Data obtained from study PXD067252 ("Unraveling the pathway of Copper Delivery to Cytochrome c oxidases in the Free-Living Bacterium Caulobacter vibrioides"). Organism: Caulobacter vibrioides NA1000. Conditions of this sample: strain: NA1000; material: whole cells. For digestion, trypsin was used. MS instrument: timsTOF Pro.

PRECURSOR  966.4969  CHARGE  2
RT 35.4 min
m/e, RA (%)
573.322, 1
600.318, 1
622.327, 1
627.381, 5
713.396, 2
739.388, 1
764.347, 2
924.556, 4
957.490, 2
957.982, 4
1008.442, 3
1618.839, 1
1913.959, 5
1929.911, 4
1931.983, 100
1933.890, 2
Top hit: EAIAAGHDQDPSIPLELR
Confidence: toss-up
Observed mass: 1930.979 Da
Interpreted peaks:
627.381  y5
924.556  y8
957.490  precursor-H2O++
957.982  precursor-NH3++
1008.442  b10
1618.839  y15
1931.983  precursor